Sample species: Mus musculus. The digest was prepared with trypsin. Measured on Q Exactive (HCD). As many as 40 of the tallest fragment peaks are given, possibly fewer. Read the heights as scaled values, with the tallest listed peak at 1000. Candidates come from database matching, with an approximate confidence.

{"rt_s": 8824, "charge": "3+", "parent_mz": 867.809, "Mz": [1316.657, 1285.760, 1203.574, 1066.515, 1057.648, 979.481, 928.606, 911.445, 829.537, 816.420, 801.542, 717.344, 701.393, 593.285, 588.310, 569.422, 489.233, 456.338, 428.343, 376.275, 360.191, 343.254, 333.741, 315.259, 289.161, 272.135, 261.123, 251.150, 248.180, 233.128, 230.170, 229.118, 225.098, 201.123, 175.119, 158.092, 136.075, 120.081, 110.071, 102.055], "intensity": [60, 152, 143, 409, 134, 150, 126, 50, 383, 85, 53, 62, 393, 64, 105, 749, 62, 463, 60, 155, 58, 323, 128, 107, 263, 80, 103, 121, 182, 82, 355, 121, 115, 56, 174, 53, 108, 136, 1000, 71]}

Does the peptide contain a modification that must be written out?
Yes. Modification entry: a TMT 6/10/11-plex tag on the N-terminus.

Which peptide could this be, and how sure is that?
[TMT6plex]-LILPYVELDLHSYDLGIENR (near certain, 99%)

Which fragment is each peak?
immonium E: 102.055
immonium H: 110.071
immonium Y: 136.075
y1-NH3: 158.092
y1: 175.119
internal VE-CO: 201.123
internal HS: 225.098
internal VE: 229.118
tag ion: 230.170
internal PY-CO: 233.128
internal LH: 251.150
internal PY: 261.123
y2-NH3: 272.135
y2: 289.161
a1: 315.259
b1: 343.254
internal PYV: 360.191
a2: 428.343
b2: 456.338
internal PYVE: 489.233
b3: 569.422
y5: 588.310
y10-H2O^2+: 593.285
y6: 701.393
internal PYVELD: 717.344
a5: 801.542
y7: 816.420
b5: 829.537
b6: 928.606
y8: 979.481
b7: 1057.648
y9: 1066.515
y10: 1203.574
b9: 1285.760
y11: 1316.657